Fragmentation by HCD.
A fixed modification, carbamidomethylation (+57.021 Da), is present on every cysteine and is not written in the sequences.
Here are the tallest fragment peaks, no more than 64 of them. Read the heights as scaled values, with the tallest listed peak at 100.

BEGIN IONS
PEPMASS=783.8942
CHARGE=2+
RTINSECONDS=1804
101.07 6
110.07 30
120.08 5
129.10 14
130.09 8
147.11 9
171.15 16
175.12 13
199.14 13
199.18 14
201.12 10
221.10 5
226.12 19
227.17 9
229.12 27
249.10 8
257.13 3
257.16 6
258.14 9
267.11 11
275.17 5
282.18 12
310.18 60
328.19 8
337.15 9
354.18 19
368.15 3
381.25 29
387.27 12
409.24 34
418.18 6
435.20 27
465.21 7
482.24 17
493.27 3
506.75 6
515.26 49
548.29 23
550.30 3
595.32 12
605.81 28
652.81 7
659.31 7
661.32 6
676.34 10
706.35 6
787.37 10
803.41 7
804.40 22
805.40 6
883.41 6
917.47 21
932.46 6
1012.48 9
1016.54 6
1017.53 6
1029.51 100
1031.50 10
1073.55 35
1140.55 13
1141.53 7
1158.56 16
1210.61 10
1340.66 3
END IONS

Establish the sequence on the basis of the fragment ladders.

Precursor neutral mass is 1565.774 Da (m/z 783.8942, charge state 2+).

y ladder, read from the C-terminal end, beginning with water plus a proton (19.018):
y1 147.11: +128.09 = K
y2 275.17: +128.06 = Q
y3 435.20: +160.03 = C(+57.02)
y4 548.29: +113.09 = L/I
y5 676.34: +128.05 = Q
y6 804.40: +128.06 = Q
y7 932.46: +128.06 = Q
y8 1029.51: +97.05 = P
y9 1158.56: +129.05 = E
From the end of the y ladder to the whole peptide (MH+): 408.22 = a gap (residues unknown)

b ions: N-terminus first, starting mass one proton (1.007):
b ion 310.18: +309.17 = a gap (residues unknown)
b ion 409.24: +99.06 = V

What the steps support is {309.17}VEPQQQLCQK; they leave the rest open. Mass does not tell L from I, so L stands for either.

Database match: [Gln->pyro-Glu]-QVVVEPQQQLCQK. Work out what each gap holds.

[Gln->pyro-Glu]-QVV weighs 309.169, for the gap of 309.17.
The peptide's calculated mass is 1565.787 Da.

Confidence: 0.90
Matched peaks:
1029.51 → y_8
310.18 → b_3
515.26 → y_8++
409.24 → b_4
381.25 → a_4
435.20 → y_3
229.12 → int. VE
548.29 → y_4
804.40 → y_6
354.18 → int. PQQ
226.12 → int. PQ
482.24 → int. PQQQ
1158.56 → y_9
171.15 → int. VV-CO
129.10 → y_1-H2O
199.14 → int. VV
1140.55 → y_9-H2O
282.18 → a_3
595.32 → int. PQQQL
676.34 → y_5
787.37 → y_6-NH3
201.12 → int. VE-CO
1012.48 → y_8-NH3
147.11 → y_1
258.14 → y_2-NH3
328.19 → int. VVE
130.09 → y_1-NH3
659.31 → y_5-NH3
1141.53 → y_9-NH3
932.46 → y_7
101.07 → immonium Q
418.18 → y_3-NH3
257.16 → y_2-H2O
506.75 → y_8-NH3++
275.17 → y_2
257.13 → int. QQ
Likely also present: LIEHGVNTAEDLVR, 2+, precursor 783.42. Ions: y_1 175.12, b_2 227.17, y_3 387.27, b_4 493.27, b_5 550.30, y_8 917.47, y_9 1016.54, y_10 1073.55